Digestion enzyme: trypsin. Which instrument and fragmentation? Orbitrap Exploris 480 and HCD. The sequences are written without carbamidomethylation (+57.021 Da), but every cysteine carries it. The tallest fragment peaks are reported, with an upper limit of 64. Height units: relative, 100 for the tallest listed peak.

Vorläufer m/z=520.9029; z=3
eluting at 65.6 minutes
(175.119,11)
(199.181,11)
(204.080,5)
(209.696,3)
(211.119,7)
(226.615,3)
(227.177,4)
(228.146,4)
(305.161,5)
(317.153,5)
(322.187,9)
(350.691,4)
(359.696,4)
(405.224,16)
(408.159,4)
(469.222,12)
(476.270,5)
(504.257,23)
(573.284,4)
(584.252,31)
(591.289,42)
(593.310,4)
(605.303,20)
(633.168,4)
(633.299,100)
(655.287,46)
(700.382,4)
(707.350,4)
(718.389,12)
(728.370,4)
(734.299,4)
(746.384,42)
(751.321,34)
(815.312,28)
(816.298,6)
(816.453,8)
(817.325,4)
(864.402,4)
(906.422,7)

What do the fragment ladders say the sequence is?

A neutral mass of 1559.687 Da follows from the precursor at m/z 520.9029 with charge 3+.

Take water plus a proton (19.018) as the start and read the y series from the C-terminus:
y1 175.119: +156.101 = R
y2 322.187: +147.068 = F
y3 469.222: +147.035 = M(+15.99)
y4 584.252: +115.030 = D
y5 655.287: +71.035 = A
y6 815.312: +160.025 = C(+57.02)
Gap between the last y ion and the whole peptide (MH+): 745.38 = an unassigned stretch

b ions read from the N-terminal end; the starting point is a proton (1.007):
b2 228.146: +227.139 = a gap that may be A + R, or L/I + N, or Q + V (this step gives no order)
b4 504.257: +276.111 = a gap that may be E + F (this step gives no order)
b5 633.299: +129.042 = E
b6 746.384: +113.085 = L/I
b7 906.422: +160.038 = C(+57.02)

Result: {227.139}{276.111}ELCADM(ox)FR, incomplete where a mass is shown. L = Leu or Ile.

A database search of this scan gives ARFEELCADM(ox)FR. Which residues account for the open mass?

227.139 = AR (calculated 227.138)
276.111 = FE (calculated 276.111)
The peptide's calculated mass is 1559.686 Da.

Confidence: 0.99
Ions assigned:
* 175.12 = y1
* 211.12 = b2-NH3
* 228.15 = b2
* 305.16 = y2-NH3
* 317.15 = b5²⁺
* 322.19 = y2
* 405.22 = y3-CH4SO
* 408.16 = y6²⁺
* 469.22 = y3
* 504.26 = b4
* 584.25 = y4
* 591.29 = y5-CH4SO
* 605.30 = a5
* 633.30 = b5
* 655.29 = y5
* 718.39 = a6
* 728.37 = b6-H2O
* 746.38 = b6
* 751.32 = y6-CH4SO
* 815.31 = y6
* 864.40 = y7-CH4SO
* 906.42 = b7